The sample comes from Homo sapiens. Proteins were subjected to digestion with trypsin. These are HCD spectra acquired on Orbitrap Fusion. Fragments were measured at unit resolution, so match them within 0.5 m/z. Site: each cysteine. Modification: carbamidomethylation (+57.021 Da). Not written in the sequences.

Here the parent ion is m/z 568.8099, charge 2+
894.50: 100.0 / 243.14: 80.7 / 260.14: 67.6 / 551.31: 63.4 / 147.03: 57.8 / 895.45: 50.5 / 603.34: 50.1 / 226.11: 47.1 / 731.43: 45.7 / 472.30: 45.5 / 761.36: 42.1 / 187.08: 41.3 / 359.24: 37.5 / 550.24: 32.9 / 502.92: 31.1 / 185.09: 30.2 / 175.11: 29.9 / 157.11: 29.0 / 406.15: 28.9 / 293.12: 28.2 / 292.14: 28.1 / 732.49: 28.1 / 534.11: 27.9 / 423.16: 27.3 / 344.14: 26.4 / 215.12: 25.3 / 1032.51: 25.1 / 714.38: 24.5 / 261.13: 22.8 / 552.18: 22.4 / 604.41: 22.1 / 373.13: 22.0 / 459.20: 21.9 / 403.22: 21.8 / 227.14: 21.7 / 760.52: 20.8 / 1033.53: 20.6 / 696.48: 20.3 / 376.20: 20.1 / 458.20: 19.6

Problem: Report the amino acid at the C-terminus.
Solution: Lysine, written K.

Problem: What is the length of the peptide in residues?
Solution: 9 residues.

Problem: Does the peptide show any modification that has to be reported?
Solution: No.

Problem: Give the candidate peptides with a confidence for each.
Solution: NQYQMLVLK (prob. 0.99)

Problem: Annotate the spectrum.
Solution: 894.50 is y7; 243.14 is b2; 260.14 is y2; 147.03 is y1; 895.45 is y7 iso1; 603.34 is y5; 226.11 is b2-NH3; 731.43 is y6; 472.30 is y4; 359.24 is y3; 406.15 is b3; 732.49 is y6 iso1; 534.11 is b4; 215.12 is a2; 714.38 is y6-NH3; 604.41 is y5 iso1

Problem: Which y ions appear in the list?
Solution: y1, y2, y3, y4, y5, y6 and y7.

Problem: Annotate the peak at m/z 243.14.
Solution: m/z: 243.14 | Ion: b2 | Description: the first 2 residues (NQ), charge 1+